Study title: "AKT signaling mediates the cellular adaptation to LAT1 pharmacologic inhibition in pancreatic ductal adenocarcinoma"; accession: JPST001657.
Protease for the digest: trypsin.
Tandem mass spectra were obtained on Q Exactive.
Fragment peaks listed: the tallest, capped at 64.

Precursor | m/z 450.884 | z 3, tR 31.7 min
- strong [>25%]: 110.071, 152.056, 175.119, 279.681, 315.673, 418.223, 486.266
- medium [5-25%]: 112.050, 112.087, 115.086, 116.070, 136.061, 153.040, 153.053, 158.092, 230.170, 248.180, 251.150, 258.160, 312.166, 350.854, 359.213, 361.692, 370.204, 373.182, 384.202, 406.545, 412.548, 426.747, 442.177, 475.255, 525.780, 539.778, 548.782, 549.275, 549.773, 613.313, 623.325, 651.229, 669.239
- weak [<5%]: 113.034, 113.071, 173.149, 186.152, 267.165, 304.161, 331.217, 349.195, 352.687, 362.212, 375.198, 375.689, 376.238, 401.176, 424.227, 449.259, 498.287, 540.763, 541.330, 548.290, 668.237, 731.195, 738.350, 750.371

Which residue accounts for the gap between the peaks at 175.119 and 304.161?
Here the gap is 129.042, a match for glutamate (E) with its residue mass of 129.043.

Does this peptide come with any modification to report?
Yes (a TMT 6/10/11-plex tag on the N-terminus and phosphorylation on S6).

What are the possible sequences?
(tmt)-ERDHIS(ph)ER [secure]

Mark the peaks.
imm(H) (110.071) | imm(R-NH3) (112.087) | y1-NH3 (158.092) | y1 (175.119) | cleaved tag (230.170) | internal HI (251.150) | b2^2 (258.160) | y2 (304.161) | y5-H3PO4^2 (312.166) | b3^2 (315.673) | a1 (331.217) | b1 (359.213) | y3-H3PO4 (373.182) | b4-H2O^2 (375.198) | b4-NH3^2 (375.689) | b4^2 (384.202) | prec-H3PO4^3 (418.223) | b6-H3PO4^2 (475.255) | y4-H3PO4 (486.266) | b2-NH3 (498.287) | b7-H3PO4^2 (539.778) | b3-NH3 (613.313) | y5-H3PO4 (623.325) | y6-H3PO4 (738.350) | b4-NH3 (750.371)

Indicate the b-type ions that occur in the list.
b1, b2, b3 and b4.